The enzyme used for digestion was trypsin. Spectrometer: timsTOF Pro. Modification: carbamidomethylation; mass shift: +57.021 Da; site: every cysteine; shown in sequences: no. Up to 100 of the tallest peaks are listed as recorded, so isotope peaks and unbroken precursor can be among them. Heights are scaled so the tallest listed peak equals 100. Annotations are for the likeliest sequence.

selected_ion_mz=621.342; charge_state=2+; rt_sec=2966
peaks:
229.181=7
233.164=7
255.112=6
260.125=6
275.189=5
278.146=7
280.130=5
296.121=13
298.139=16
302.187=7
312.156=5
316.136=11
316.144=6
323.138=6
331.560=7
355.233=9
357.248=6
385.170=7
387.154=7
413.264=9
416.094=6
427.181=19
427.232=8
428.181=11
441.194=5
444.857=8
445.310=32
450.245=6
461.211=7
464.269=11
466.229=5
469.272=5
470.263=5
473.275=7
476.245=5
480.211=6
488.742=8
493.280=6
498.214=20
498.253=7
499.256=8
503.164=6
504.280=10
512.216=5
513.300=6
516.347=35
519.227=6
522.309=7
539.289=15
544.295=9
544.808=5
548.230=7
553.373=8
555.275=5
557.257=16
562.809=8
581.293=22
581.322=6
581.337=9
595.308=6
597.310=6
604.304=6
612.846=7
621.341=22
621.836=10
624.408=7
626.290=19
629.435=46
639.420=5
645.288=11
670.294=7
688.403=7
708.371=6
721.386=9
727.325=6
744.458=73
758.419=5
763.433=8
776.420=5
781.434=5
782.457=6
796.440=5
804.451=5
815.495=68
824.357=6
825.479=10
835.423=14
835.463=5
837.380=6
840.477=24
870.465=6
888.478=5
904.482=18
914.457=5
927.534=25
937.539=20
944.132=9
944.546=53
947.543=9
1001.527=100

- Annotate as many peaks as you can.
  280.130  b3-H2O
298.139  b3
355.233  int IAGL
427.181  b4
428.181  b4 isotope
445.310  y4
480.211  b5-H2O
498.214  b5
513.300  y10-H2O 2+
516.347  y5
522.309  y10 2+
539.289  b11-H2O 2+
621.341  prec 2+
629.435  y6
744.458  y7
815.495  y8
944.546  y9

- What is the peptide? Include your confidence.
  (-17.03)-QSVEADIAGLKK
Estimated confidence: 99%